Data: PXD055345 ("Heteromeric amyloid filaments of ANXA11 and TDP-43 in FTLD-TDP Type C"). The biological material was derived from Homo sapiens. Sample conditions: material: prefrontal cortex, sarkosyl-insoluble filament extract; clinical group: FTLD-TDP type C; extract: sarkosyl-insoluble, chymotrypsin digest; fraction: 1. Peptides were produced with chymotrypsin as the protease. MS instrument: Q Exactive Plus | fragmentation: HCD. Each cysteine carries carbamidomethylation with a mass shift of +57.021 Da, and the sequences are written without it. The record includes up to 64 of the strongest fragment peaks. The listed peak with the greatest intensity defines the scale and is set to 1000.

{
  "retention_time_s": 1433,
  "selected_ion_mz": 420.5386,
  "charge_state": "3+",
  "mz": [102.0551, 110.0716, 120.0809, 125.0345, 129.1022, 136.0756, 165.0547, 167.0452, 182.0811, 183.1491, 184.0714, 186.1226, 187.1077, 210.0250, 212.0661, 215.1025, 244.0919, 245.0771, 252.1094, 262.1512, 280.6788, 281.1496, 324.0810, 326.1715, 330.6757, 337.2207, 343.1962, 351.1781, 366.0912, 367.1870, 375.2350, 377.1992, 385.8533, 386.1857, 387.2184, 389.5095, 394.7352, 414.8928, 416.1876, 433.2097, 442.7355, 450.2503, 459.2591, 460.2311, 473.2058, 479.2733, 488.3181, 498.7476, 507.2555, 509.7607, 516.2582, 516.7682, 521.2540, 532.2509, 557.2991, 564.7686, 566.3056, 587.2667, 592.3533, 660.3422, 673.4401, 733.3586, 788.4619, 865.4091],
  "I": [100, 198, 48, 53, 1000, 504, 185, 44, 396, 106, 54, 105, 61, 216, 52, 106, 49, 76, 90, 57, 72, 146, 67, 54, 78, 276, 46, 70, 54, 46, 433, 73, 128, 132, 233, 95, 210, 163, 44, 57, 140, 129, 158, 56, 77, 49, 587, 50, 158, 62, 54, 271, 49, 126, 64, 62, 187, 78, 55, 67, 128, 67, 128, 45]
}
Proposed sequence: NNEELKNHVY - firm, 99%
Chemical formula: C54H82N16O19 | Calculated mass: 1258.5942 Da | Precursor error: -0.2 ppm | Matched intensity: 28% | Bond coverage: 6 of 9 | Protein match: Protein unc-13 homolog A (UNC13A, Q9UPW8) | Location: 528-537 | Stretches of unproven order: N7-H8
Explained peaks: imm(E) (102.0551) | imm(H) (110.0716) | imm(Y) (136.0756) | y1 (182.0811) | b2-17 (212.0661) | y2 (281.1496) | y5^2 (330.6757) | internal NHV (351.1781) | y6^2 (387.2184) | y7-18^2 (442.7355) | internal KNHV (479.2733) | y8-18^2 (507.2555) | y8^2 (516.2582) | y4 (532.2509) | y9-17^2 (564.7686) | y5 (660.3422)